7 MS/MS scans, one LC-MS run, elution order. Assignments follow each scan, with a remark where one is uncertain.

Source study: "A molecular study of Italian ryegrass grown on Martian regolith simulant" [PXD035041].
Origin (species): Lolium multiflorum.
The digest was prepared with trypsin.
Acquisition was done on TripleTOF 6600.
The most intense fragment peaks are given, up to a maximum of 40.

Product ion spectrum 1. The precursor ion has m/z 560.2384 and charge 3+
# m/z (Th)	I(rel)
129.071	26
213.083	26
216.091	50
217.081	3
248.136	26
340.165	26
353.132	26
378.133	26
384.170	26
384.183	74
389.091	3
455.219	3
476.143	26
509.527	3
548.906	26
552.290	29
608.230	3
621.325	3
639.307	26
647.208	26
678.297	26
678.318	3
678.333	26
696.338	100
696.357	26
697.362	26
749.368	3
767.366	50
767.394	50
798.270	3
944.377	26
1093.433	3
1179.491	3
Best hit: APNTPASGANGDGSM[Oxidation]SQT
How sure: 90%
Formula: C64H103N21O30S | Monoisotopic mass: 1677.6900 Da | Share of listed intensity explained: 37% | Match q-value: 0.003 | Protein's organism: Achromobacter lyticus | Neutral mass: 1677.693 Da | Termini: one end was not made by the enzyme
Peak identities:
696.34: b8
384.18: b4
767.37: b9
552.29: b6
639.31: b7
608.23: y6-H2O
678.32: b8-H2O
749.37: b9-H2O
798.27: y8
1093.43: b13-NH3
1179.49: b14-H2O

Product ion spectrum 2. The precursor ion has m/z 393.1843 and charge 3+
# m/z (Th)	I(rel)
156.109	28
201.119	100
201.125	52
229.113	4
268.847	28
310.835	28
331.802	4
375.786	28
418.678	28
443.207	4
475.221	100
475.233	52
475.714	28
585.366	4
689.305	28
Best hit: DIIM[Oxidation]VDHM[Dioxidation]R
How sure: 60%
Neutral mass: 1176.531 Da
Peak identities:
475.22: y3
201.13: a2
418.68: y6++
689.31: y5
229.11: b2

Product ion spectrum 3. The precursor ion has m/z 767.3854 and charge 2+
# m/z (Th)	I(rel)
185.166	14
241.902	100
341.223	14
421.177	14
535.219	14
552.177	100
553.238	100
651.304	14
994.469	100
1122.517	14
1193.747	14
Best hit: VLQAQDDLVNQM[Dioxidation]K
How sure: 40%
Neutral mass: 1532.756 Da
Peak identities:
553.24: y9-NH3++
994.47: y8
185.17: a2
341.22: b3
421.18: y3-NH3
535.22: y4-NH3
651.30: y5
1122.52: y9

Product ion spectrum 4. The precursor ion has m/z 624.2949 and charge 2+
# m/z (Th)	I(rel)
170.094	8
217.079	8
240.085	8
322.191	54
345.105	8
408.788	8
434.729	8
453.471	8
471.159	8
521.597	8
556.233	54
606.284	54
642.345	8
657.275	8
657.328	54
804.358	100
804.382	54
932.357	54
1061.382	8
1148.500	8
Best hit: VSEQFTAM[Dioxidation]FR
How sure: 85%
Formula: C54H82N14O18S | Monoisotopic mass: 1246.5652 Da | Share of listed intensity explained: 43% | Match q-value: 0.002 | Neutral mass: 1246.575 Da
Peak identities:
322.19: y2
556.23: y4
657.33: y5
804.38: y6
1148.50: y9

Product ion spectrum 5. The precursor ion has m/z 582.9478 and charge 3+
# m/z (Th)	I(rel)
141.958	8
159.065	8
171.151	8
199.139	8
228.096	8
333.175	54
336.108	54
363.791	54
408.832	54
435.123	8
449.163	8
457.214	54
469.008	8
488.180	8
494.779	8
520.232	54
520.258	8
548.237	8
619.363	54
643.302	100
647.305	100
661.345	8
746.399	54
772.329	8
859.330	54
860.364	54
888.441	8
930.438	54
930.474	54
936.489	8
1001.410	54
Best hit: VVIGM[Dioxidation]DVAASEFYGEK
How sure: 80%
Neutral mass: 1745.822 Da
Peak identities:
643.30: y5
647.31: b6
333.18: y3
457.21: y8-NH3++
746.40: b7
930.44: y8
1001.41: y9
171.15: a2
199.14: b2
449.16: int(IGM[Dioxidation]D)
772.33: y6
888.44: b9

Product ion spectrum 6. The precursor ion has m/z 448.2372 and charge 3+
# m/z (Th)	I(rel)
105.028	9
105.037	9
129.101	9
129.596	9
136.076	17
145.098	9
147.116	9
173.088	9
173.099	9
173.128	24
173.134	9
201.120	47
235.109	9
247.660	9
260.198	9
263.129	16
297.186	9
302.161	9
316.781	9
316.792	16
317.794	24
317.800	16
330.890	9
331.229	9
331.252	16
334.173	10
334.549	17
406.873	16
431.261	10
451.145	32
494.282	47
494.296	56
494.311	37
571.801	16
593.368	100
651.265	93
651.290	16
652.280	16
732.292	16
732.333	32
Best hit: TVTAM[Dioxidation]DVVYALK
How sure: 85%
Formula: C59H99N13O20S | Monoisotopic mass: 1341.6850 Da | Share of listed intensity explained: 63% | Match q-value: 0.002 | Neutral mass: 1341.690 Da
Peak identities:
593.37: y5
651.27: b6
494.30: y4
201.12: b2
451.15: int(TAM[Dioxidation]D)
732.33: b7-H2O
173.13: a2
136.08: Imm-Y
571.80: y10++
652.28: b6 isotope
334.17: int(VYA)
129.10: y1-H2O
145.10: int(TA-CO)
147.12: y1
173.09: int(TA)
235.11: int(YA)
247.66: y4++
260.20: y2
297.19: y5++
302.16: b3
331.23: y3

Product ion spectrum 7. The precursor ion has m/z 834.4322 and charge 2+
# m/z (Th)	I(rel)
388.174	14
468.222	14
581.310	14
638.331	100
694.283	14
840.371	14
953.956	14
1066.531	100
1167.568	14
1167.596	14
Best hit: ATNTLTLIDSGIGM[Dioxidation]TK
How sure: 35%
Neutral mass: 1666.850 Da
Peak identities:
638.33: y6
1066.53: y10
388.17: b4
468.22: y4
581.31: y5
840.37: y8
1167.60: y11